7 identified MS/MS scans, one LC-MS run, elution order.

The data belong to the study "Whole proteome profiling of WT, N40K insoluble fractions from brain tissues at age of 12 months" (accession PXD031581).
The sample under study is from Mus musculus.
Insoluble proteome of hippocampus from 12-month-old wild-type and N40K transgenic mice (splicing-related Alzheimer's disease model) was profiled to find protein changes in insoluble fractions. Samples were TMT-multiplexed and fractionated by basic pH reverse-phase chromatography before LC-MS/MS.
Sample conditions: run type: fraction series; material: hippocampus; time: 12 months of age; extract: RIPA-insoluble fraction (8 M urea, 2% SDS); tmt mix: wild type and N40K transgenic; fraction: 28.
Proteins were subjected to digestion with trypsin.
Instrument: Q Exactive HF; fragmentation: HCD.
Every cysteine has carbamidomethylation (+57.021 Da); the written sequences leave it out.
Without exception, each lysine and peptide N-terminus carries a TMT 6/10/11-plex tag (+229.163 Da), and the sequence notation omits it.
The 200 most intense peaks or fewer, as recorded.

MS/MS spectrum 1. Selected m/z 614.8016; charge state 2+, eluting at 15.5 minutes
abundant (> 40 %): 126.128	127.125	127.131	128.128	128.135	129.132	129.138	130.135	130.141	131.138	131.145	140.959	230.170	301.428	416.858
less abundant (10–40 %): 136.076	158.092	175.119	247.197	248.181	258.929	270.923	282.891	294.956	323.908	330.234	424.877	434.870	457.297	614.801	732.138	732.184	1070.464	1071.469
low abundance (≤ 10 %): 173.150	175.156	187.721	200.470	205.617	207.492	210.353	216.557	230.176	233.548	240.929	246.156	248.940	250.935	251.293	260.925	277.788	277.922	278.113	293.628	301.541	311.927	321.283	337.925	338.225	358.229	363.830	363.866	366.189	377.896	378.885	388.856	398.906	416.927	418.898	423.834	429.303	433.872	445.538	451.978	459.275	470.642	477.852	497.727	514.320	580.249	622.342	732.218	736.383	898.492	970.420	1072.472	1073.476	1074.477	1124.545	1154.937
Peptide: QTYNSCAR
Confidence in the match: high, 90%
Could also be: none close
Protein's organism: Mus musculus
Peak assignments:
tag reporter: 126.128
tag reporter: 127.125
tag reporter: 127.131
tag reporter: 128.128
tag reporter: 128.135
tag reporter: 129.132
tag reporter: 129.138
tag reporter: 130.135
tag reporter: 130.141
tag reporter: 131.138
tag reporter: 131.145
immonium Y: 136.076
y1-NH3+: 158.092
y1+: 175.119
tag ion: 230.170
y2+: 246.156
a1+: 330.234
b1+: 358.229
b2+: 459.275
p++: 614.801
b3+: 622.342
b4+: 736.383

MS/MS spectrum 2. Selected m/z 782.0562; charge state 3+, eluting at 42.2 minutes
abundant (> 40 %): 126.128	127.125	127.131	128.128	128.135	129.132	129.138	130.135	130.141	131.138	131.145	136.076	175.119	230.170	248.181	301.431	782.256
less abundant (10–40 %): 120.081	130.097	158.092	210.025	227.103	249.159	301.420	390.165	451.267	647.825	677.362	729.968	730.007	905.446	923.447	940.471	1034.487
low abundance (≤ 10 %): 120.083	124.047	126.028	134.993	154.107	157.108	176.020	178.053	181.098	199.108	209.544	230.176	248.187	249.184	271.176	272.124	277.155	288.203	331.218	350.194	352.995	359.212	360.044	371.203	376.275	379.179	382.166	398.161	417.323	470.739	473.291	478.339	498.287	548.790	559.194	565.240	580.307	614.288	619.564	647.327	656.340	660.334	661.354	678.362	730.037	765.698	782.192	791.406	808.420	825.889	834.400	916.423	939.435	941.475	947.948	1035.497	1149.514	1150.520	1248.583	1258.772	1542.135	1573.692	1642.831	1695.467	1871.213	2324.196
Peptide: ERYFDRVDENNPEYLR
Confidence in the match: very high, 99%
Could also be: none close
Protein's organism: Mus musculus
Peak assignments:
immonium F: 120.081
tag reporter: 126.128
tag reporter: 127.125
tag reporter: 127.131
tag reporter: 128.128
tag reporter: 128.135
tag reporter: 129.132
tag reporter: 129.138
tag reporter: 130.135
tag reporter: 130.141
tag reporter: 131.138
tag reporter: 131.145
immonium Y: 136.076
y1-H2O+: 157.108
y1-NH3+: 158.092
y1+: 175.119
int(PE-CO): 199.108
int(PE): 227.103
tag ion: 230.170
int(YL-CO): 249.159
y2-NH3+: 271.176
int(YL): 277.155
y2+: 288.203
a1+: 331.218
b1+: 359.212
int(DRV): 371.203
int(PEY): 390.165
y3+: 451.267
b5++: 470.739
b2-NH3+: 498.287
b6++: 548.790
y4+: 580.307
b8-NH3++: 647.327
y5-NH3+: 660.334
b3-NH3+: 661.354
y5+: 677.362
y5+ isotope: 678.362
y6+: 791.406
b4-NH3+: 808.420
b11-NH3++: 825.889
b11++: 834.400
y7+: 905.446
b5-NH3+: 923.447
b5+: 940.471
b5+ isotope: 941.475
y8+: 1034.487
y8+ isotope: 1035.497
y9+: 1149.514
y9+ isotope: 1150.520
y10+: 1248.583

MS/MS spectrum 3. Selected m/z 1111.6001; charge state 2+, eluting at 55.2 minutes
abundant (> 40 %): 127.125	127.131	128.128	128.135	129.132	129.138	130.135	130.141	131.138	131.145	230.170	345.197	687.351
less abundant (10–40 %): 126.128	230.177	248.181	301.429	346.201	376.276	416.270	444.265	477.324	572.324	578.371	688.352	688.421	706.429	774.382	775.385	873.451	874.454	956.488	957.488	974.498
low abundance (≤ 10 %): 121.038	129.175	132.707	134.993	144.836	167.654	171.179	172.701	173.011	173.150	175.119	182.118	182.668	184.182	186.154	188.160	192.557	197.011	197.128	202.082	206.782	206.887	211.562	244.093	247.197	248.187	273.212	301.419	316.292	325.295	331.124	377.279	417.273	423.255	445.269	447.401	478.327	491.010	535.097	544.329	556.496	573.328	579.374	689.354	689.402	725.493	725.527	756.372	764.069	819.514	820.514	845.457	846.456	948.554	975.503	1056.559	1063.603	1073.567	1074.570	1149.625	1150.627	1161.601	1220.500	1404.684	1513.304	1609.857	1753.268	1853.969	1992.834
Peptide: DVQDSVTVSNEIQTTK
Confidence in the match: very high, 99%
Could also be: none close
Protein's organism: Mus musculus
Peak assignments:
tag reporter: 126.128
tag reporter: 127.125
tag reporter: 127.131
tag reporter: 128.128
tag reporter: 128.135
tag reporter: 129.132
tag reporter: 129.138
tag reporter: 130.135
tag reporter: 130.141
tag reporter: 131.138
tag reporter: 131.145
int(SN): 202.082
tag ion: 230.170
int(QD): 244.093
int(QDS): 331.124
b1+: 345.197
b1+ isotope: 346.201
y1+: 376.276
y1+ isotope: 377.279
a2+: 416.270
a2+ isotope: 417.273
b2+: 444.265
b2+ isotope: 445.269
y2+: 477.324
y2+ isotope: 478.327
a3+: 544.329
b3+: 572.324
b3+ isotope: 573.328
y3+: 578.371
y3+ isotope: 579.374
b4+: 687.351
b4+ isotope: 688.352
y4-H2O+: 688.421
b4+ 2nd isotope: 689.354
y4-NH3+: 689.402
y4+: 706.429
b5-H2O+: 756.372
b5+: 774.382
b5+ isotope: 775.385
y5+: 819.514
y5+ isotope: 820.514
a6+: 845.457
a6+ isotope: 846.456
b6+: 873.451
b6+ isotope: 874.454
y6+: 948.554
b7-H2O+: 956.488
b7-H2O+ isotope: 957.488
b7+: 974.498
b7+ isotope: 975.503
b8+: 1073.567
y8+: 1149.625
y8+ isotope: 1150.627

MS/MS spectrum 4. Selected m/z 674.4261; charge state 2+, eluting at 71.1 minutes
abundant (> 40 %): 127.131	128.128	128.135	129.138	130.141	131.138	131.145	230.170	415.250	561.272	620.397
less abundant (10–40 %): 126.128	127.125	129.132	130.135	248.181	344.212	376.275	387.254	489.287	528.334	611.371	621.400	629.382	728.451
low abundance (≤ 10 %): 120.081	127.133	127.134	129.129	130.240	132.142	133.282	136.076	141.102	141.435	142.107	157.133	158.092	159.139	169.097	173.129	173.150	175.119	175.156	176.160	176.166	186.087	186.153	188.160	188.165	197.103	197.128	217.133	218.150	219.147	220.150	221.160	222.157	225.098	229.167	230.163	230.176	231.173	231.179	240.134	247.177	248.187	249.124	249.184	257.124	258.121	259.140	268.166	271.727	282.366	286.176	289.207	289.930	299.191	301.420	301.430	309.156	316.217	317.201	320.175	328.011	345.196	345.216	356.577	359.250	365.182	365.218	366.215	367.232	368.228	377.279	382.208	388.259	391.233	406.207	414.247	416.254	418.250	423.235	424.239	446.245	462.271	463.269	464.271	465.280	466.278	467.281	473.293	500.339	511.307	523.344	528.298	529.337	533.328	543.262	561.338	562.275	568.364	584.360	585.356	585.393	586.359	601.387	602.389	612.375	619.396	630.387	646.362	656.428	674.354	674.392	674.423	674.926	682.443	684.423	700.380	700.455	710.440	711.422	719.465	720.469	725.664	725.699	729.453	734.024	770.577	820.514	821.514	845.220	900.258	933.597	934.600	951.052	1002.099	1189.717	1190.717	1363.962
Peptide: NAITVPFK
Confidence in the match: very high, 99%
Could also be: none close
Protein's organism: Mus musculus
Peak assignments:
immonium F: 120.081
tag reporter: 126.128
tag reporter: 127.125
tag reporter: 127.131
tag reporter: 127.133
tag reporter: 127.134
tag reporter: 128.128
tag reporter: 128.135
tag reporter: 129.129
tag reporter: 129.132
tag reporter: 129.138
tag reporter: 130.135
tag reporter: 130.141
tag reporter: 131.138
tag reporter: 131.145
tag reporter isotope: 132.142
int(VP): 197.128
tag ion: 230.170
tag ion isotope: 231.173
int(AIT-H2O): 268.166
int(AIT): 286.176
a1+: 316.217
b1+: 344.212
b1+ isotope: 345.216
y1-NH3+: 359.250
y1+: 376.275
y1+ isotope: 377.279
a2+: 387.254
a2+ isotope: 388.259
b2+: 415.250
b2+ isotope: 416.254
a3+: 500.339
b3-NH3+: 511.307
y2+: 523.344
b3+: 528.334
b3+ isotope: 529.337
a4+: 601.387
y3-H2O+: 602.389
b4-H2O+: 611.371
b4-H2O+ isotope: 612.375
y3+: 620.397
y3+ isotope: 621.400
b4+: 629.382
b4+ isotope: 630.387
p++: 674.423
p++ isotope: 674.926
a5+: 700.455
b5-H2O+: 710.440
b5-NH3+: 711.422
y4+: 719.465
y4+ isotope: 720.469
b5+: 728.451
b5+ isotope: 729.453
y5+: 820.514
y5+ isotope: 821.514
y6+: 933.597
y6+ isotope: 934.600

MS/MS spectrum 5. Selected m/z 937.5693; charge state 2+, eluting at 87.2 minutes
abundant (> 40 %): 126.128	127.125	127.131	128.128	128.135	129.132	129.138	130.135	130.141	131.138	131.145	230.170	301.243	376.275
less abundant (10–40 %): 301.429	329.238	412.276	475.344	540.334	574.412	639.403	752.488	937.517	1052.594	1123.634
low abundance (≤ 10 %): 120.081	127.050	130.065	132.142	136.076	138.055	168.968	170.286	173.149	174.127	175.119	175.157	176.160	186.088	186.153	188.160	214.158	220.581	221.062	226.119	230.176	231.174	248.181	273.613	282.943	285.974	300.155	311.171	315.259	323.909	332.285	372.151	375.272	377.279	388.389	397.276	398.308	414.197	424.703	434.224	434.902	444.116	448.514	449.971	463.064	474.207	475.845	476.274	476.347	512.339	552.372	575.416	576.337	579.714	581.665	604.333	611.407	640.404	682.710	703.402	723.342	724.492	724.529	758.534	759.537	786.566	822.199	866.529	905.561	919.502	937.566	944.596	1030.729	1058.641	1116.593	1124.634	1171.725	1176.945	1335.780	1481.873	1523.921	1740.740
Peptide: VM(ox)QVLNADAIVVK
Confidence in the match: high, 90%
Could also be: none close
Protein's organism: Mus musculus
Peak assignments:
tag reporter: 126.128
tag reporter: 127.125
tag reporter: 127.131
tag reporter: 128.128
tag reporter: 128.135
tag reporter: 129.132
tag reporter: 129.138
tag reporter: 130.135
tag reporter: 130.141
tag reporter: 131.138
tag reporter: 131.145
tag reporter isotope: 132.142
tag ion: 230.170
tag ion isotope: 231.174
int(DAI): 300.155
a1+: 301.243
b1+: 329.238
int(NADA): 372.151
y1+: 376.275
y1+ isotope: 377.279
b2-CH4SO+: 412.276
int(LNAD): 414.197
y2+: 475.344
b2+: 476.274
y2+ isotope: 476.347
b3-CH4SO+: 540.334
y3+: 574.412
y3+ isotope: 575.416
a3+: 576.337
b3+: 604.333
b4-CH4SO+: 639.403
b4-CH4SO+ isotope: 640.404
b4+: 703.402
b5-CH4SO+: 752.488
y5+: 758.534
y5+ isotope: 759.537
b6-CH4SO+: 866.529
p-CH4SO++: 905.561
p++: 937.566
y7+: 944.596
b8-CH4SO+: 1052.594
y8+: 1058.641
b8+: 1116.593
b9-CH4SO+: 1123.634
b9-CH4SO+ isotope: 1124.634
y9+: 1171.725
b11-CH4SO+: 1335.780

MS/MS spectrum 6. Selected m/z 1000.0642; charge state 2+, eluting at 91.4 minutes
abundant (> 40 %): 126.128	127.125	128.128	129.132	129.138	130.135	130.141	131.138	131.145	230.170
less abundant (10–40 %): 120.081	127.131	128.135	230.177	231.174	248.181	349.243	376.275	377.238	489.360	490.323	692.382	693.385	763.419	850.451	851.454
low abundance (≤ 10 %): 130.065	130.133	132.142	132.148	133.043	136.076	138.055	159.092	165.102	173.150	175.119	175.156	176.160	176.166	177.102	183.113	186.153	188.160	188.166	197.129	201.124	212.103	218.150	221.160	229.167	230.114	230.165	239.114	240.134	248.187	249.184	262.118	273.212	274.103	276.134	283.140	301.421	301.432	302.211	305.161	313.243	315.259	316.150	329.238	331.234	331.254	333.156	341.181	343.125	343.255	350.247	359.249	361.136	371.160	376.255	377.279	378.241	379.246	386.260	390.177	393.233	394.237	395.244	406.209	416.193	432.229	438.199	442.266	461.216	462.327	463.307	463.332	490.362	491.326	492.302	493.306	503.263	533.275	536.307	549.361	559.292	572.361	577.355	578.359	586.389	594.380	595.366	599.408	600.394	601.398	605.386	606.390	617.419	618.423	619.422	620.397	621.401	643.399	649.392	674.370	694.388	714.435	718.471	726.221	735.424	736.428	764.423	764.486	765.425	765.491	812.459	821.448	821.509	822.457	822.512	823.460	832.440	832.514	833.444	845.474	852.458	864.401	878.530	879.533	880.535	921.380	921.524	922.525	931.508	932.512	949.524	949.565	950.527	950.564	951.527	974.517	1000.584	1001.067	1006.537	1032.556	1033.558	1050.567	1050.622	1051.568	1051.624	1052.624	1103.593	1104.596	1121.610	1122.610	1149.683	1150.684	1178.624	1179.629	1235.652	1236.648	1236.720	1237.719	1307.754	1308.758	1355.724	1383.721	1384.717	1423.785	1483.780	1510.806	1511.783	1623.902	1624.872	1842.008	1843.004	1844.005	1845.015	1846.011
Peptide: FLSDASVTAGGFQIK
Confidence in the match: very high, 99%
Could also be: none close
Protein's organism: Mus musculus
Peak assignments:
immonium F: 120.081
tag reporter: 126.128
tag reporter: 127.125
tag reporter: 127.131
tag reporter: 128.128
tag reporter: 128.135
tag reporter: 129.132
tag reporter: 129.138
tag reporter: 130.133
tag reporter: 130.135
tag reporter: 130.141
tag reporter: 131.138
tag reporter: 131.145
tag reporter isotope: 132.142
tag reporter isotope: 132.148
int(LS-H2O): 183.113
int(LS): 201.124
int(TAG-H2O): 212.103
int(TAG): 230.114
tag ion: 230.170
tag ion isotope: 231.174
int(GGF): 262.118
int(SDA): 274.103
int(FQ): 276.134
int(LSD): 316.150
int(GFQ): 333.156
a1+: 349.243
a1+ isotope: 350.247
y1-NH3+: 359.249
int(SDAS): 361.136
y1+: 376.275
b1+: 377.238
y1+ isotope: 377.279
b1+ isotope: 378.241
b1+ 2nd isotope: 379.246
int(GGFQ): 390.177
a2+: 462.327
a2+ isotope: 463.332
y2+: 489.360
b2+: 490.323
y2+ isotope: 490.362
b2+ isotope: 491.326
a3+: 549.361
b3+: 577.355
b3+ isotope: 578.359
y3-H2O+: 599.408
y3-NH3+: 600.394
y3-NH3+ isotope: 601.398
y3+: 617.419
y3+ isotope: 618.423
y3+ 2nd isotope: 619.422
b4-H2O+: 674.370
b4+: 692.382
b4+ isotope: 693.385
b4+ 2nd isotope: 694.388
a5+: 735.424
a5+ isotope: 736.428
b5+: 763.419
b5+ isotope: 764.423
y4+: 764.486
b5+ 2nd isotope: 765.425
y4+ isotope: 765.491
y5+: 821.509
a6+: 822.457
y5+ isotope: 822.512
a6+ isotope: 823.460
b6-H2O+: 832.440
b6-H2O+ isotope: 833.444
b6+: 850.451
b6+ isotope: 851.454
b6+ 2nd isotope: 852.458
y6+: 878.530
y6+ isotope: 879.533
y6+ 2nd isotope: 880.535
a7+: 921.524
a7+ isotope: 922.525
b7-H2O+: 931.508
b7-H2O+ isotope: 932.512
b7+: 949.524
y7+: 949.565
b7+ isotope: 950.527
y7+ isotope: 950.564
b7+ 2nd isotope: 951.527
b8-H2O+: 1032.556
b8-H2O+ isotope: 1033.558
b8+: 1050.567
y8+: 1050.622
b8+ isotope: 1051.568
b9-H2O+: 1103.593
b9+: 1121.610
b9+ isotope: 1122.610
y9+: 1149.683
b10+: 1178.624
b11+: 1235.652
y10+: 1236.720
y10+ isotope: 1237.719
y11+: 1307.754

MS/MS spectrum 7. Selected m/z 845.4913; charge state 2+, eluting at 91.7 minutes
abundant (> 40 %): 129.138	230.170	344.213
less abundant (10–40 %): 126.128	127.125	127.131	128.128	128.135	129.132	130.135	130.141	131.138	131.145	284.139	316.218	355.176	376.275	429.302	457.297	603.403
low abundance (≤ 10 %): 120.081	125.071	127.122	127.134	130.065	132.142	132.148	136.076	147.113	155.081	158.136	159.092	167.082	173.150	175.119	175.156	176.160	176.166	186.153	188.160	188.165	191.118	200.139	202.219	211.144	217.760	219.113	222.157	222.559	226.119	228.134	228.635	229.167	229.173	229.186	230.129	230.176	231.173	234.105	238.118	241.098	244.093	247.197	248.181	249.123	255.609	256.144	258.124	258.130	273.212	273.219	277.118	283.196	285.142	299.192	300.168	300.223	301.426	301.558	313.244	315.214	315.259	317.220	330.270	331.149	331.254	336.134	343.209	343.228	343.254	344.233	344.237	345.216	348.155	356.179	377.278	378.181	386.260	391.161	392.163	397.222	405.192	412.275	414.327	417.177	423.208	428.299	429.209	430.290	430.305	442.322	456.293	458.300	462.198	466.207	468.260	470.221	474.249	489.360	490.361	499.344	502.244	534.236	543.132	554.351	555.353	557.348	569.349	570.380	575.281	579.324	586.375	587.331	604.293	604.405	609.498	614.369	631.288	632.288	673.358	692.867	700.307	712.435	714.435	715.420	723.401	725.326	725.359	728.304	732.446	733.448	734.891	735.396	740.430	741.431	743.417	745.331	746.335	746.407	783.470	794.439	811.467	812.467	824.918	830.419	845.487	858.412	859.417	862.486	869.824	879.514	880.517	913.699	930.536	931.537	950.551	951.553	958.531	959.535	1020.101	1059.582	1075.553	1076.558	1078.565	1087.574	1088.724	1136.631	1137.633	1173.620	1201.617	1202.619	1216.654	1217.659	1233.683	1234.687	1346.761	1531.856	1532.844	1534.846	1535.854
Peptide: NIPWAFENIK
Confidence in the match: very high, 99%
Could also be: none close
Protein's organism: Mus musculus
Peak assignments:
immonium F: 120.081
tag reporter: 126.128
tag reporter: 127.122
tag reporter: 127.125
tag reporter: 127.131
tag reporter: 127.134
tag reporter: 128.128
tag reporter: 128.135
tag reporter: 129.132
tag reporter: 129.138
tag reporter: 130.135
tag reporter: 130.141
tag reporter: 131.138
tag reporter: 131.145
tag reporter isotope: 132.142
tag reporter isotope: 132.148
immonium W: 159.092
int(AF-CO): 191.118
int(NI-CO): 200.139
int(IP): 211.144
int(AF): 219.113
int(NI): 228.134
int(WA-CO): 230.129
tag ion: 230.170
tag ion isotope: 231.173
int(EN): 244.093
int(FE-CO): 249.123
int(PW-CO): 256.144
int(WA): 258.124
int(FE): 277.118
int(PW): 284.139
int(PW) isotope: 285.142
a1+: 316.218
a1+ isotope: 317.220
b1+: 344.213
b1+ isotope: 345.216
int(AFE): 348.155
int(PWA): 355.176
int(PWA) isotope: 356.179
y1+: 376.275
y1+ isotope: 377.278
int(FEN): 391.161
int(FEN) isotope: 392.163
int(IPW): 397.222
int(WAF): 405.192
a2+: 429.302
a2+ isotope: 430.305
b2+: 457.297
b2+ isotope: 458.300
int(AFEN): 462.198
int(IPWA): 468.260
y2+: 489.360
y2+ isotope: 490.361
int(PWAF): 502.244
int(WAFE): 534.236
b3+: 554.351
b3+ isotope: 555.353
y3-NH3+: 586.375
y3+: 603.403
y3+ isotope: 604.405
int(PWAFE): 631.288
int(PWAFE) isotope: 632.288
a4+: 712.435
y4-H2O+: 714.435
y4-NH3+: 715.420
b4-NH3+: 723.401
y4+: 732.446
y4+ isotope: 733.448
b4+: 740.430
b4+ isotope: 741.431
int(PWAFEN): 745.331
int(PWAFEN) isotope: 746.335
a5+: 783.470
b5-NH3+: 794.439
b5+: 811.467
b5+ isotope: 812.467
p++: 845.487
y5-NH3+: 862.486
y5+: 879.514
y5+ isotope: 880.517
a6+: 930.536
a6+ isotope: 931.537
y6+: 950.551
y6+ isotope: 951.553
b6+: 958.531
b6+ isotope: 959.535
a7+: 1059.582
b7+: 1087.574
y7+: 1136.631
y7+ isotope: 1137.633
a8+: 1173.620
b8+: 1201.617
b8+ isotope: 1202.619
y8-NH3+: 1216.654
y8-NH3+ isotope: 1217.659
y8+: 1233.683
y8+ isotope: 1234.687
y9+: 1346.761